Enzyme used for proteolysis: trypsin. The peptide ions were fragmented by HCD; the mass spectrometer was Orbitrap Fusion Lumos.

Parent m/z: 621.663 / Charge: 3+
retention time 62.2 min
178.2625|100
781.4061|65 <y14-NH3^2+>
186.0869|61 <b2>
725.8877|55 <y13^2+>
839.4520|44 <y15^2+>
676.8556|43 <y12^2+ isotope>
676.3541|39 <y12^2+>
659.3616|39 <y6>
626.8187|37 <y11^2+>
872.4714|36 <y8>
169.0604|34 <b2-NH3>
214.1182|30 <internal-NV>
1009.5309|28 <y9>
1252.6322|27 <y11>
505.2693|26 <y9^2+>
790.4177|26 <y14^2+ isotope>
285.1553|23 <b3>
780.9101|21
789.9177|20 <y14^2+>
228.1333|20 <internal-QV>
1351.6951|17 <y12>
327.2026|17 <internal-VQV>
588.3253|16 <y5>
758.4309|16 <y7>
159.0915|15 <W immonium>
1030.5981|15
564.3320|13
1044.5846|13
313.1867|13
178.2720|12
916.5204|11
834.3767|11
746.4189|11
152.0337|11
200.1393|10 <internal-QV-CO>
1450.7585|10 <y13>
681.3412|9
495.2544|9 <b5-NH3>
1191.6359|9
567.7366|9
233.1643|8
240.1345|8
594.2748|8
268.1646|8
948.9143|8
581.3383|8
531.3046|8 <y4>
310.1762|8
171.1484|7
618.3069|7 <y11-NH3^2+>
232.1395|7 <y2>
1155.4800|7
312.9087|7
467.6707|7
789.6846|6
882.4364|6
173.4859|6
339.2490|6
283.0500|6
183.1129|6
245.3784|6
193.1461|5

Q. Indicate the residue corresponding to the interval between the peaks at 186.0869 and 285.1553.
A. A residue mass of 99.0684, that of valine (V), matches the observed gap of 99.0684.

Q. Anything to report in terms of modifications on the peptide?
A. Negative.

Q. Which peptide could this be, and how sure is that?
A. GQVQVVGWHNVAGWLGR
Match confidence: very high

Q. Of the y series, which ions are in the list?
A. y2, y4, y5, y6, y7, y8, y9, y11, y12, y13, y14 and y15.

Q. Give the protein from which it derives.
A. ATP-dependent 6-phosphofructokinase (PFKL, A0A096NIG0, Papio anubis), residues 445 to 461.

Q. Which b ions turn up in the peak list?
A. b2 and b3.